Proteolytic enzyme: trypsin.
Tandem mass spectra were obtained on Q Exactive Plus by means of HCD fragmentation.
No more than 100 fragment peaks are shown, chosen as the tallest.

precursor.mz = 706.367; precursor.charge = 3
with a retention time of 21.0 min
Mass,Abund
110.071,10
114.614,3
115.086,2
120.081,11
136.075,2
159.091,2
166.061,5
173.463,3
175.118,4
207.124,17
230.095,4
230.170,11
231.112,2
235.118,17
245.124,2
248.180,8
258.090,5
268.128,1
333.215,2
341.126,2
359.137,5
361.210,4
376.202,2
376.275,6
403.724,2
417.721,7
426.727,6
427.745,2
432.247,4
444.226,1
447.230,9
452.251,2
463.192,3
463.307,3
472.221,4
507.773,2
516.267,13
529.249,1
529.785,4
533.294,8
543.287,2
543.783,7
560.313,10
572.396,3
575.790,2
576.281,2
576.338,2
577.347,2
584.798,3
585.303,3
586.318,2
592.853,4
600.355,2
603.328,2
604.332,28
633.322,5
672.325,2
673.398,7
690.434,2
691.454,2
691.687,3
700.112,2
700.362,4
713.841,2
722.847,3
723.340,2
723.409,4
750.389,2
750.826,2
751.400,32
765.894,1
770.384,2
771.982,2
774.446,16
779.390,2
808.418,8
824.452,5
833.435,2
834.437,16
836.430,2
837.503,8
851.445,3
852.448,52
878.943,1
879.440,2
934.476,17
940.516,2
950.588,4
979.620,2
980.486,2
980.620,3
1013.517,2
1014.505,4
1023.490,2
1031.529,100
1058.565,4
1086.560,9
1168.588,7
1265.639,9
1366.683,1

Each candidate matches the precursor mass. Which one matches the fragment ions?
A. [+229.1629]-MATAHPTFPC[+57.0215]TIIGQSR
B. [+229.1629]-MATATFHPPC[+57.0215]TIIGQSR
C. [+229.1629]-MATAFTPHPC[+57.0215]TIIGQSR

The answer is C, [+229.1629]-MATAFTPHPC[+57.0215]TIIGQSR.

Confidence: 99%
Peak annotations: 110.071 -> imm. H, 120.081 -> imm. F, 175.118 -> y1, 207.124 -> internal PH-CO, 230.095 -> internal PC[+57.0215]-CO, 230.170 -> whole tag, 235.118 -> internal PH, 245.124 -> y2-NH3, 258.090 -> internal PC[+57.0215], 333.215 -> a1, 341.126 -> internal PC[+57.0215]T-H2O, 359.137 -> internal PC[+57.0215]T, 361.210 -> b1, 432.247 -> b2, 447.230 -> y4, 472.221 -> internal PC[+57.0215]TI, 516.267 -> y9 2+, 533.294 -> b3, 543.287 -> y5-NH3, 543.783 -> b8 2+, 560.313 -> y5, 575.790 -> y10-H2O 2+, 576.281 -> y10-NH3 2+, 576.338 -> a4, 584.798 -> y10 2+, 585.303 -> internal PC[+57.0215]TII, 586.318 -> b4-H2O, 604.332 -> b4, 633.322 -> y11 2+, 672.325 -> b10 2+, 673.398 -> y6, 700.362 -> precursor-H2O 3+, 713.841 -> b11-H2O 2+, 722.847 -> b11 2+, 723.409 -> a5, 751.400 -> b5, 770.384 -> b12-H2O 2+, 774.446 -> y7, 779.390 -> b12 2+, 824.452 -> a6, 834.437 -> b6-H2O, 852.448 -> b6, 878.943 -> y16 2+, 879.440 -> y16 2+ iso1, 934.476 -> y8, 1013.517 -> y9-H2O, 1014.505 -> y9-NH3, 1031.529 -> y9, 1058.565 -> a8, 1086.560 -> b8, 1168.588 -> y10, 1265.639 -> y11, 1366.683 -> y12